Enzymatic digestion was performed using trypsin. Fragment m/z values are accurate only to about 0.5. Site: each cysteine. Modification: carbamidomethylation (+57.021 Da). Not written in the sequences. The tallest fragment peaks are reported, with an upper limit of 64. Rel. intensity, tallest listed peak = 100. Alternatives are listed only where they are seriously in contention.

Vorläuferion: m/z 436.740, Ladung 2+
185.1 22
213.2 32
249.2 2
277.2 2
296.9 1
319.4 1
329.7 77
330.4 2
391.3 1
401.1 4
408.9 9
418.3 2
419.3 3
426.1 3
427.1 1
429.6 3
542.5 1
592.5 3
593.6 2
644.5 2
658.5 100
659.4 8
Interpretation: ESLPDALK (prob. 0.85) or another sequence or form (prob. 0.15)
PTMs: none; Theoretical neutral mass: 871.4651 Da; Explained intensity: 1%; Bond coverage: 1 of 7; Order not fixed by the main ion series: E1-L3, P4-K8
Ion assignments: 330.4 = b3+